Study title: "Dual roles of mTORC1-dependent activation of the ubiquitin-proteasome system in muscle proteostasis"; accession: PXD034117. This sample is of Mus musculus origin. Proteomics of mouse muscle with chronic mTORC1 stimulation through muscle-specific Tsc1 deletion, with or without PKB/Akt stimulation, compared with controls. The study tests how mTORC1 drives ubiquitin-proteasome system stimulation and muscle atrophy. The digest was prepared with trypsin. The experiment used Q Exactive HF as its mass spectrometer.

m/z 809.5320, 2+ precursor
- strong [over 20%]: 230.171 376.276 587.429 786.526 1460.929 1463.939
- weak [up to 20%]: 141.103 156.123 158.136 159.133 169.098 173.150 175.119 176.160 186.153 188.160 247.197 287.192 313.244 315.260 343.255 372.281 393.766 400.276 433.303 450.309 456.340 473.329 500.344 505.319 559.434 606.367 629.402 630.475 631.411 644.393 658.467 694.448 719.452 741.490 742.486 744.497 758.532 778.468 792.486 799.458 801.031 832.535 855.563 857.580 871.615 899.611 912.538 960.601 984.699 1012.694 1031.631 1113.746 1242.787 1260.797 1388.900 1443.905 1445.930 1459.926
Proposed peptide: (+229.16)-K(+229.16)AQIITEK(+229.16)
Confidence: 99%
Alternative assignments: none found
PTMs: a TMT 6/10/11-plex tag on the N-terminus, a TMT 6/10/11-plex tag on K1 and a TMT 6/10/11-plex tag on K8
Chemical formula: C65[13C]12H135N14[15N]3O19
Matched intensity: 61%
Backbone bonds with an ion: 7 of 7
Species: Mus musculus
Precursor neutral mass: 1617.049 Da
Order not shown by the fragments: none
Explained peaks: [(230.171, "whole tag"), (376.276, "y1"), (450.309, "b4(2+)"), (505.319, "y2"), (559.434, "a1"), (587.429, "b1"), (606.367, "y3"), (630.475, "a2"), (658.467, "b2"), (719.452, "y4"), (758.532, "a3"), (786.526, "b3"), (832.535, "y5"), (871.615, "a4"), (899.611, "b4"), (960.601, "y6"), (984.699, "a5"), (1012.694, "b5"), (1031.631, "y7"), (1113.746, "b6"), (1242.787, "b7")]